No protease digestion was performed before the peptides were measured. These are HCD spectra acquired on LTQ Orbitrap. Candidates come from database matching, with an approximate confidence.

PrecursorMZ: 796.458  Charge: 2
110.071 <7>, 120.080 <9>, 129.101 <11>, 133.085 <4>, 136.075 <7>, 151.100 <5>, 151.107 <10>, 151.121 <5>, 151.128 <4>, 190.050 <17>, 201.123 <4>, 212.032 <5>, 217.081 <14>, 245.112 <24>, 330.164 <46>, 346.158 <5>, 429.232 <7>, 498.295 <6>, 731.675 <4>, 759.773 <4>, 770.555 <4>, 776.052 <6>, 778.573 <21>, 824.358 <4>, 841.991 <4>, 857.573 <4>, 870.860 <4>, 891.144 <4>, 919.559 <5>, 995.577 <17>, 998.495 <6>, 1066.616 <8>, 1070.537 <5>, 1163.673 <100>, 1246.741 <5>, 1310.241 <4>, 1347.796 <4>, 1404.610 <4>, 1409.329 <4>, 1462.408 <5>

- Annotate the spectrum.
  * 1163.673 = y11
* 330.164 = b3
* 245.112 = y2
* 995.577 = y9
* 217.081 = b2
* 1066.616 = y10
* 429.232 = b4
* 498.295 = y9²⁺
* 1246.741 = b12
* 346.158 = y3
* 1347.796 = b13

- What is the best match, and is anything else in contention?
  TDLVPAPAVRILTPE - confident

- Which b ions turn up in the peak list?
  b2, b3, b4, b12 and b13.

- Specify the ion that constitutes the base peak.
  m/z 1163.673 is identified as y11, representing the last 11 residues (PAPAVRILTPE), charge 1+.

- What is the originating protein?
  Growth/differentiation factor 15 (GDF15, Q99988), residues 78 to 92.